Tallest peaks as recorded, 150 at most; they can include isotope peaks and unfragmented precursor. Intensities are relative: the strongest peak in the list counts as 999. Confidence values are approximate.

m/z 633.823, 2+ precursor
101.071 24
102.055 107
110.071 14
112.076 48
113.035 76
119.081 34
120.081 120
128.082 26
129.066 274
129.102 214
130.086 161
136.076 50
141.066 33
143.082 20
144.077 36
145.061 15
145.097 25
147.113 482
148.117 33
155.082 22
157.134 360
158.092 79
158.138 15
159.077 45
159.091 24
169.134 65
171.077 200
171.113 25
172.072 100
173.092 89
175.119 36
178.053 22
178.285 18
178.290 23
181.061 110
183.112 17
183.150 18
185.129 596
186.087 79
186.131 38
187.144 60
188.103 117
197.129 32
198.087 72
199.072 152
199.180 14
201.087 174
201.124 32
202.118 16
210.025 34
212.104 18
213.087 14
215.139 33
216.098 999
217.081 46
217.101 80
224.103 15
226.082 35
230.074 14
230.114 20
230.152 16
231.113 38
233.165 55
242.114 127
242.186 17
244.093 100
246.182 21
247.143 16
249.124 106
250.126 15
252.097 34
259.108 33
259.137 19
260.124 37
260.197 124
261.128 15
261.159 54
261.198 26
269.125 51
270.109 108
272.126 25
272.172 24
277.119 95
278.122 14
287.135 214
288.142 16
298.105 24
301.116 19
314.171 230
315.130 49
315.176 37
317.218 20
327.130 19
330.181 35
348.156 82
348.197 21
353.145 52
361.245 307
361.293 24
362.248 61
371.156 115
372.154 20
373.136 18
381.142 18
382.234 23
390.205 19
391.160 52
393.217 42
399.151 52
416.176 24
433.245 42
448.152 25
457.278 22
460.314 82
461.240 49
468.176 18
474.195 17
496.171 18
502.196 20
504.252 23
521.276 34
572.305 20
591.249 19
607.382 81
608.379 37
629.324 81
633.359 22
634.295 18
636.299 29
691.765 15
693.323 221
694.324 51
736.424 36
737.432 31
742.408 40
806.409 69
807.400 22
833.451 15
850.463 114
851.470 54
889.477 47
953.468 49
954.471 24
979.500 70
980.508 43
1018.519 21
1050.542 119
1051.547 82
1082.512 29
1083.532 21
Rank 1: LAEFLGDQM(ox)VK
Est. probability: 99%
PTMs: oxidation on M9 | Matched intensity: 34% | Order not fixed by the main ion series: L1-A2
Annotated peaks: 101.071 imm. Q, 102.055 imm. E, 120.081 imm. F, 129.102 y1-H2O, 130.086 y1-NH3, 147.113 y1, 148.117 y1 M+1, 157.134 a2, 158.138 a2 M+1, 185.129 b2, 186.131 b2 M+1, 246.182 y2, 301.116 internal GDQ, 314.171 b3, 315.176 b3 M+1, 348.156 internal AEF, 390.205 internal EFL, 393.217 y3, 433.245 a4, 448.152 internal GDQM(ox), 457.278 y4-CH4SO, 461.240 b4, 504.252 y4-NH3, 521.276 y4, 572.305 y5-CH4SO, 629.324 y6-CH4SO, 636.299 y5, 693.323 y6, 694.324 y6 M+1, 742.408 y7-CH4SO, 806.409 y7, 889.477 y8-CH4SO, 953.468 y8, 954.471 y8 M+1, 1018.519 y9-CH4SO, 1082.512 y9
Another precursor seems to contribute: TNAENEFVTIK/2 at m/z 633.32, with 216.098 b2, 260.197 y2, 287.135 b3, 361.245 y3, 416.176 b4, 460.314 y4, 607.382 y5, 736.424 y6, 850.463 y7, 1050.542 y9

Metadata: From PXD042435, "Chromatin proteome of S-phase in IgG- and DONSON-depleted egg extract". organism=Xenopus laevis. Chromatin isolated, run 1 cm on 5-20% gradient gel, cut into 10 bands, in-gel trypsin digestion, nano LC-MS/MS 30 min gradient on Orbitrap Fusion Lumos, data-dependent acquisition. Sample details: material: egg extract replicating chromatin; fraction: band 03. Digested with trypsin. Mass spectrometer: Orbitrap Fusion Lumos.